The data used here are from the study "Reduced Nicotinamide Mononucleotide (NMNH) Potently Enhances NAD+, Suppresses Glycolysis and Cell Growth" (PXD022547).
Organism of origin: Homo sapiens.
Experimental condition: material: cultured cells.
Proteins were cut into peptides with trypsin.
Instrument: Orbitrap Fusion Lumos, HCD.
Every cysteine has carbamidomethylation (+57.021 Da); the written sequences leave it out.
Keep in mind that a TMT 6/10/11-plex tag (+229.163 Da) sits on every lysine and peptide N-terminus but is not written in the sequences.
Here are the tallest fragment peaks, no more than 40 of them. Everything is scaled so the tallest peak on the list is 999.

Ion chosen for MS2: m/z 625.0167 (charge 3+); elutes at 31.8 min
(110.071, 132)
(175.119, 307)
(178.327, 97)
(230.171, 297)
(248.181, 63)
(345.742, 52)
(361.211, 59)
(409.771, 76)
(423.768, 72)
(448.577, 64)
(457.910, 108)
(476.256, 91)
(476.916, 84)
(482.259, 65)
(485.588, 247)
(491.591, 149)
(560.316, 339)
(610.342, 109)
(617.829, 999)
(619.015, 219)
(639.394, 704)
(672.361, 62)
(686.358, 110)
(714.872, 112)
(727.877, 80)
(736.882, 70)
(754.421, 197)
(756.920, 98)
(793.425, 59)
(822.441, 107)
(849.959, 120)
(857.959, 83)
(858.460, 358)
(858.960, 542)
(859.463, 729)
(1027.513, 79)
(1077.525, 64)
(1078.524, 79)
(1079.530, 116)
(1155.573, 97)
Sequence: MKGAGTDDHTLIR
ID confidence: 99%
Could also be: none found
Chemical formula: C74[13C]8H139N21[15N]2O24S
Monoisotopic mass: 1872.0293 Da
Share of listed intensity explained: 54%
Cleavages seen: 9 of 12
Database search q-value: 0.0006
Protein match: Annexin A5 (ANXA5, P08758)
Residues: 259-271
Taxon: Homo sapiens
Neutral mass: 1872.028 Da
Interpreted peaks: 110.07 immonium H, 175.12 y1, 230.17 cleaved tag, 361.21 b1, 423.77 b4^2, 560.32 b7^2, 617.83 b8^2, 619.02 parent-H2O^3, 639.39 y5, 686.36 b9^2, 727.88 b10-H2O^2, 736.88 b10^2, 754.42 y6, 756.92 y12^2, 793.43 b11^2, 849.96 b12^2, 1027.51 y9, 1155.57 y11